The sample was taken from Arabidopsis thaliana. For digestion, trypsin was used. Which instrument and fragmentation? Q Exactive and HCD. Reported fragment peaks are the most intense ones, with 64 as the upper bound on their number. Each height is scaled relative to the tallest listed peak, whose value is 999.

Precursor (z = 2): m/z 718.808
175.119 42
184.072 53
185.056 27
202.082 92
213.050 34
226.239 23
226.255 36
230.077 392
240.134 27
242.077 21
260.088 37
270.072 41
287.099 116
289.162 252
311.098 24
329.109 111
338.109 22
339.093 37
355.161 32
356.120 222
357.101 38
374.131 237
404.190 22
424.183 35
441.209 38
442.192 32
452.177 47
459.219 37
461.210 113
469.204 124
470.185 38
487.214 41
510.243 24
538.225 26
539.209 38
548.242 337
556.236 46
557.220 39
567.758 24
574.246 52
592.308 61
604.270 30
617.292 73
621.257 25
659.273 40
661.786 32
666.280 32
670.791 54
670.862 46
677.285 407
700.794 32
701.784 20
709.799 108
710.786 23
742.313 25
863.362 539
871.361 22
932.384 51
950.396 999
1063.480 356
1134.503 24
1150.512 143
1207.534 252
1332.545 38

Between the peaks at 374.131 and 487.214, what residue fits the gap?
The separation is 113.083, consistent with leucine or isoleucine (L/I) at residue mass 113.084.

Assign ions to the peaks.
{"y1 +R": 175.119, "y2 +N": 289.162, "y3 +D": 404.190, "y4 +G": 461.210, "y5 +S": 548.242, "y6 +E": 677.285, "y7 +W": 863.362, "y8 +S": 950.396, "y9 +L": 1063.480, "y10 +S": 1150.512, "y11 +G": 1207.534, "y11^2+": 604.270, "y12^2+ +D": 661.786, "b2 +ND": 230.077, "b3 +G": 287.099, "b4 +S": 374.131, "b5 +L": 487.214, "b6 +S": 574.246, "y6-H2O": 659.273, "y8-H2O": 932.384, "b2-NH3": 213.050, "b3-NH3": 270.072, "b4-H2O": 356.120, "b4-NH3": 357.101, "b5-H2O": 469.204, "b5-NH3": 470.185, "b6-H2O": 556.236, "b6-NH3": 557.220, "b7-H2O": 742.313, "b8-H2O": 871.361, "a2": 202.082, "a5": 459.219, "parent-H2O^2+": 709.799, "internal DGS-H2O": 242.077, "internal DGS": 260.088}

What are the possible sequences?
* NDGSLSWESGDNR (very high)